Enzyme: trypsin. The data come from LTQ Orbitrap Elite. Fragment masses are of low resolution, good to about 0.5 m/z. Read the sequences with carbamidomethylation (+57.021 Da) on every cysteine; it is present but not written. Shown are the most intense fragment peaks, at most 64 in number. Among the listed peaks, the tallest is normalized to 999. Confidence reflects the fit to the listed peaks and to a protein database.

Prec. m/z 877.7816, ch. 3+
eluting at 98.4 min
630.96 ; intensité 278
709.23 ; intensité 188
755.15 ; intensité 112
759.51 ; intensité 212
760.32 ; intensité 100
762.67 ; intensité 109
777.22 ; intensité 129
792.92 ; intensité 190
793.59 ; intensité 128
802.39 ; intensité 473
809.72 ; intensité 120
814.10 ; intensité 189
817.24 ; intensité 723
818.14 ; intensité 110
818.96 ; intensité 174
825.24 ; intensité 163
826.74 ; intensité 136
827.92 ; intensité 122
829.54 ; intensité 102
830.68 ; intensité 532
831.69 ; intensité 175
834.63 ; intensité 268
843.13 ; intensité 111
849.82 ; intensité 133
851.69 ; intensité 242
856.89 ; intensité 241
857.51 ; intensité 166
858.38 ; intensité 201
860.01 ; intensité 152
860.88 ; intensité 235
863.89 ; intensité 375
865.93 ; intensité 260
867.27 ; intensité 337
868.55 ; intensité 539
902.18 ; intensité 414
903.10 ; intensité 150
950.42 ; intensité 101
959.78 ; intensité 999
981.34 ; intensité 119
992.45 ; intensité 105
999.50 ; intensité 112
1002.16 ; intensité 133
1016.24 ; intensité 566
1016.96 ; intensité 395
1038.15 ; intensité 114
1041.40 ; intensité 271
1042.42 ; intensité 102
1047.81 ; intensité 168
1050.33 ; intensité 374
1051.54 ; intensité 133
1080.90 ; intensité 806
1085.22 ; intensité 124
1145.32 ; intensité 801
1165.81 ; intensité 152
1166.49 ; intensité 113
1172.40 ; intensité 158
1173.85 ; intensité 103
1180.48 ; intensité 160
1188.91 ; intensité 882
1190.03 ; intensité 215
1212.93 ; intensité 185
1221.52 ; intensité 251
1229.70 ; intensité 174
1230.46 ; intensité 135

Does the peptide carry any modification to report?
Nope.

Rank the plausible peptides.
1. AALSEELDAVDTGVGREMASEVLLR [99%]

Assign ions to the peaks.
709.23 y13++ | 759.51 y14++ | 792.92 b16++ or y22+++ | 817.24 y15++ | 829.54 b8 | 830.68 y23+++ | 857.51 b17++ or y16-H2O++ | 902.18 y17++ | 959.78 y18++ | 999.50 b10 | 1002.16 b20++ | 1016.24 y19++ | 1080.90 y20++ | 1145.32 y21++ | 1188.91 y22++